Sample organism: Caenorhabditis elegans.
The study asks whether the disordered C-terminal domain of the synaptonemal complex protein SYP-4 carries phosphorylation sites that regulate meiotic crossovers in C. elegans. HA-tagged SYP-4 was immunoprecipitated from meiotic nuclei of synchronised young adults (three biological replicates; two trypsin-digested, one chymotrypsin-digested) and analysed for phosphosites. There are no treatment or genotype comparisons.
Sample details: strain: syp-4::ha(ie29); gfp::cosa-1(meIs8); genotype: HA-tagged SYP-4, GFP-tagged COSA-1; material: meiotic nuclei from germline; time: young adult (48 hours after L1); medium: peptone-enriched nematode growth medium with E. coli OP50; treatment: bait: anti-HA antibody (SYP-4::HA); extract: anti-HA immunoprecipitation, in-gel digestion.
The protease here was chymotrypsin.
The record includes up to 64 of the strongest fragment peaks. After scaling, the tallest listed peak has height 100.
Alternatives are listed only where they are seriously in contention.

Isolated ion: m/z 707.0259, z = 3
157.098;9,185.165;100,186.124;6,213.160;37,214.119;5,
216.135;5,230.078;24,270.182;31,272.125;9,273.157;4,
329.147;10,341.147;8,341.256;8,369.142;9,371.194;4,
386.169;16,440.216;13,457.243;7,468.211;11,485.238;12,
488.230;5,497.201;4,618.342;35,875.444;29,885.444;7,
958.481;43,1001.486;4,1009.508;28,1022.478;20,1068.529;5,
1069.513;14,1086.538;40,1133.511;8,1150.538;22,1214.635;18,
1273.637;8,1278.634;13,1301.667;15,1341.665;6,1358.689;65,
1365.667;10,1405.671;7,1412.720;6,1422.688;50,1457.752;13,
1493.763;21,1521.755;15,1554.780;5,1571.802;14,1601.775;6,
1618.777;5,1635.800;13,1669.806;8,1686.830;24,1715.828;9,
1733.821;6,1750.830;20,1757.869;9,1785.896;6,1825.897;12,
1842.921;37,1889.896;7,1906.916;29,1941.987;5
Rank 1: LVGVDNVGSKQM[Oxidation]QEIRQAM
Confidence: very strong, 99%
Modifications: oxidation on M12
Formula: C87H151N27O30S2
Theoretical neutral mass: 2118.0562 Da
Precursor error: -0.1 ppm
Matched intensity: 78%
Cleavages seen: 12 of 18
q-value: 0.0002
Species: Caenorhabditis elegans
Observed mass: 2118.056 Da
Termini: one end was not made by the enzyme
Fragment annotation:
185.165  a2
1358.689  y12-CH4SO
1422.688  y12
958.481  y8-CH4SO
1086.538  y9-CH4SO
1842.921  y17-CH4SO
213.160  b2
618.342  y5
270.182  b3
1906.916  y17
875.444  y7
1686.830  y15-CH4SO
230.078  int DN
1150.538  y9
1022.478  y8
1750.830  y15
1214.635  y10-CH4SO
386.169  int GVDN
1301.667  y11-CH4SO
1521.755  y13
1571.802  y14-CH4SO
1457.752  y13-CH4SO
1278.634  y10
1635.800  y14
1365.667  y11
329.147  int VDN
157.098  int VG
272.125  int GVD
1133.511  y9-NH3
1405.671  y12-NH3
1889.896  y17-NH3
186.124  int NV-CO
1785.896  y16-CH4SO
1941.987  y18-CH4SO
214.119  int NV
1618.777  y14-NH3
488.230  y4-NH3
216.135  int SK
273.157  int GSK
371.194  int QEI